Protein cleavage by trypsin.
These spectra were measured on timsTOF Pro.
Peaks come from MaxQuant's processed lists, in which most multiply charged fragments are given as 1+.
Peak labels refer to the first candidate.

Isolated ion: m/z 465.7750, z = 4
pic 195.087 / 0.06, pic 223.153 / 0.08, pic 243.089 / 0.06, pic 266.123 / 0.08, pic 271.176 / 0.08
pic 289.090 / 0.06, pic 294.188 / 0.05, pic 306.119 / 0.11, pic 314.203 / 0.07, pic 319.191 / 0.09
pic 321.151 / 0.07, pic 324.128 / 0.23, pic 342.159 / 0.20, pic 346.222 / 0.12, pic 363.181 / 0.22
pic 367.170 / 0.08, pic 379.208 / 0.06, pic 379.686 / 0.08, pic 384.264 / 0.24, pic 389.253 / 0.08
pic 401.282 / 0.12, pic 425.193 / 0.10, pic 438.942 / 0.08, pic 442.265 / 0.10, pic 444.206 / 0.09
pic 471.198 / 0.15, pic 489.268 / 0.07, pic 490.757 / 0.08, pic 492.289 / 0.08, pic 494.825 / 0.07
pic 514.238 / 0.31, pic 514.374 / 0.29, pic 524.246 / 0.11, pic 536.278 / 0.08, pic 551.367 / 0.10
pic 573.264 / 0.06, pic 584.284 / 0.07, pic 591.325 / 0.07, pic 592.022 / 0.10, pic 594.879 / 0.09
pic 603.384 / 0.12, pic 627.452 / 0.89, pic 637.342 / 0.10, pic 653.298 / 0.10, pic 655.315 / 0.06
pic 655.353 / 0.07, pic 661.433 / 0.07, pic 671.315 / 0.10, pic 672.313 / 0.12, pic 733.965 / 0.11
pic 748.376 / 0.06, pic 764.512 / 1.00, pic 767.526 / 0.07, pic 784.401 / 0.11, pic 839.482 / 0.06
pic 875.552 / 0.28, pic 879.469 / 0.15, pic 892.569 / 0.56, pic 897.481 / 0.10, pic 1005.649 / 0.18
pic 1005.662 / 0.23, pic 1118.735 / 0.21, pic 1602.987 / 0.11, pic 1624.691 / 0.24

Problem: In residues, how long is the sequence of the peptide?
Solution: It has 16 residues.

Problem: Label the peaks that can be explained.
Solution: 401.28 = y3 +LIR, 514.37 = y4 +L, 627.45 = y5 +L, 764.51 = y6 +H, 892.57 = y7 +Q, 1005.66 = y8 +L, 1118.74 = y9 +I, 603.38 = y10++ +S, 1602.99 = y13 +HFL, 655.32 = b6, 271.18 = y2-NH3, 384.26 = y3-NH3, 875.55 = y7-NH3, 494.83 = y8-NH3++, 551.37 = y9-NH3++, 594.88 = y10-NH3++, 195.09 = internal GH, 266.12 = internal QH, 306.12 = internal EGH-H2O, 314.20 = internal LSI, 324.13 = internal EGH, 379.21 = internal LQH, 442.27 = internal SILQ, 471.20 = internal EGHF, 492.29 = internal ILQH

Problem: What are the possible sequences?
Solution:
1. AEGHFLSILQHLLLIR (99%)

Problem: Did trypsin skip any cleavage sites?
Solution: No missed cleavages.